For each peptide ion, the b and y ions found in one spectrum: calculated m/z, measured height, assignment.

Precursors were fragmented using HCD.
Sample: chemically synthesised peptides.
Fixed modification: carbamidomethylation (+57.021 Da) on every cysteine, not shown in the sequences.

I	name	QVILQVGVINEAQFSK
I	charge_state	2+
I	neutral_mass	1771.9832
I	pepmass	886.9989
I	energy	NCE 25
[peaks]
147.113: 3% [y1]
228.134: 39% [b2]
234.145: 8% [y2]
341.218: 44% [b3]
381.213: 12% [y3]
454.302: 24% [b4]
509.272: 7% [y4]
580.309: 8% [y5]
582.361: 21% [b5]
596.322: 1% [y11^2+]
660.351: 4% [y12^2+]
681.429: 24% [b6]
709.352: 5% [y6]
716.893: 4% [y13^2+]
738.451: 5% [b7]
773.435: 4% [y14^2+]
823.394: 24% [y7]
837.519: 9% [b8]
936.479: 32% [y8]
950.603: 5% [b9]
1035.547: 12% [y9]
1092.568: 100% [y10]
1191.637: 46% [y11]
1193.689: 1% [b11]
1264.726: 1% [b12]
1319.695: 27% [y12]
1392.785: 1% [b13]
1432.779: 27% [y13]
1545.864: 14% [y14]

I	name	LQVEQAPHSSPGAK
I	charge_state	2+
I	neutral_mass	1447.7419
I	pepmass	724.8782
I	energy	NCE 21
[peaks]
147.113: 11% [y1]
242.150: 93% [b2]
341.218: 26% [b3]
372.224: 29% [y4]
459.256: 12% [y5]
470.261: 23% [b4]
546.288: 13% [y6]
554.773: 13% [y11^2+]
598.320: 23% [b5]
604.307: 61% [y12^2+]
651.826: 4% [b13^2+]
668.336: 14% [y13^2+]
669.357: 43% [b6]
683.347: 4% [y7]
780.400: 100% [y8]
851.437: 39% [y9]
903.468: 11% [b8]
979.496: 20% [y10]
990.500: 8% [b9]
1077.532: 21% [b10]
1108.538: 36% [y11]
1207.607: 47% [y12]
1302.644: 6% [b13]

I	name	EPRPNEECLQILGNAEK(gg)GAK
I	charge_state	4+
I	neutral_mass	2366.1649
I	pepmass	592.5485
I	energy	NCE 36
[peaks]
147.113: 22% [y1]
218.150: 5% [y2]
227.103: 9% [b2]
275.171: 18% [y3]
501.272: 7% [y9^2+]
506.711: 9% [b8^2+]
517.309: 40% [y4]
563.253: 4% [b9^2+]
594.299: 7% [b5]
627.283: 6% [b10^2+]
646.352: 30% [y5]
717.389: 29% [y6]
723.342: 12% [b6]
831.432: 22% [y7]
852.385: 15% [b7]
888.453: 100% [y8]
1001.537: 54% [y9]
1012.415: 15% [b8]
1114.621: 18% [y10]
1253.558: 7% [b10]

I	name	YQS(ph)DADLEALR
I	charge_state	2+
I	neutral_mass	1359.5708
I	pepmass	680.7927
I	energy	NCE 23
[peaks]
175.119: 18% [y1]
288.203: 9% [y2]
292.129: 67% [b2]
359.240: 27% [y3]
459.128: 10% [b3]
488.283: 25% [y4]
574.154: 10% [b4]
599.261: 30% [y10^2+]
601.367: 21% [y5]
645.192: 10% [b5]
716.394: 28% [y6]
760.219: 10% [b6]
787.431: 27% [y7]
902.458: 26% [y8]
1002.345: 7% [b8]
1069.456: 100% [y9]
1186.466: 6% [b10]

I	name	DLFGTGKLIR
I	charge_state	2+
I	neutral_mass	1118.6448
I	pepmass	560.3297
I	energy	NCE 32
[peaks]
175.119: 12% [y1]
229.118: 42% [b2]
288.203: 4% [y2]
293.705: 2% [y5^2+]
344.229: 9% [y6^2+]
372.740: 27% [y7^2+]
376.187: 5% [b3]
401.287: 9% [y3]
433.208: 4% [b4]
446.274: 100% [y8^2+]
502.816: 13% [y9^2+]
529.382: 5% [y4]
534.256: 1% [b5]
586.404: 28% [y5]
687.451: 19% [y6]
744.473: 75% [y7]
832.456: 2% [b8]
891.541: 44% [y8]

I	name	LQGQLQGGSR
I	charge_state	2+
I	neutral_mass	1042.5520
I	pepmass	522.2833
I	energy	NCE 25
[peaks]
175.119: 2% [y1]
242.150: 47% [b2]
299.171: 5% [b3]
319.172: 2% [y3]
376.194: 18% [y4]
401.712: 2% [y8^2+]
427.230: 7% [b4]
465.741: 19% [y9^2+]
504.252: 17% [y5]
540.314: 4% [b5]
617.337: 17% [y6]
668.373: 3% [b6]
745.395: 6% [y7]
802.417: 100% [y8]
930.475: 2% [y9]

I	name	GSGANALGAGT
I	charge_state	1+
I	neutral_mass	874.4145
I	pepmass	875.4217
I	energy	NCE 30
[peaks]
273.119: 15% [b4]
305.146: 16% [y4]
387.162: 29% [b5]
418.230: 41% [y5]
458.199: 100% [b6]
571.283: 72% [b7]
628.305: 32% [b8]
699.342: 44% [b9]

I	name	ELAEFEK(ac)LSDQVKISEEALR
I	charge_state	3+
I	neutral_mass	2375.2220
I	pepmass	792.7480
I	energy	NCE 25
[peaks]
175.119: 2% [y1]
243.134: 17% [b2]
314.171: 9% [b3]
359.240: 2% [y3]
443.214: 4% [b4]
473.272: 9% [y8^2+]
488.283: 2% [y4]
522.806: 2% [y9^2+]
586.835: 3% [y10^2+]
590.282: 2% [b5]
617.325: 2% [y5]
644.349: 12% [y11^2+]
687.865: 46% [y12^2+]
704.357: 10% [y6]
744.407: 46% [y13^2+]
817.441: 8% [y7]
829.460: 43% [y14^2+]
889.430: 2% [b7]
893.981: 70% [y15^2+]
945.536: 3% [y8]
967.515: 100% [y16^2+]
1032.036: 47% [y17^2+]
1067.555: 62% [y18^2+]
1172.663: 3% [y10]

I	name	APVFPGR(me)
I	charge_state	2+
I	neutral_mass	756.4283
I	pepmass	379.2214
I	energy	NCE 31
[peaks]
169.097: 35% [b2]
189.135: 17% [y1]
245.642: 2% [y4^2+]
246.156: 2% [y2]
268.166: 8% [b3]
343.209: 67% [y3]
343.703: 16% [y6^2+]
415.234: 1% [b4]
490.277: 100% [y4]
589.346: 70% [y5]
686.398: 11% [y6]

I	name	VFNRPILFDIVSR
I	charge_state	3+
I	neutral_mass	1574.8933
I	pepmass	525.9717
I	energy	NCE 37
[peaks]
175.119: 29% [y1]
237.655: 2% [y4^2+]
247.144: 11% [b2]
259.148: 7% [b4^2+]
262.151: 21% [y2]
307.674: 11% [b5^2+]
361.219: 52% [y3]
364.216: 3% [b6^2+]
420.758: 2% [b7^2+]
474.303: 100% [y4]
517.288: 18% [b4]
530.313: 2% [y9^2+]
589.330: 84% [y5]
608.364: 5% [y10^2+]
614.341: 3% [b5]
657.882: 1% [b11^2+]
665.385: 74% [y11^2+]
727.425: 43% [b6]
736.399: 61% [y6]
738.920: 85% [y12^2+]
840.509: 29% [b7]
849.483: 15% [y7]
962.567: 2% [y8]
987.577: 2% [b8]
1059.620: 23% [y9]
1102.604: 15% [b9]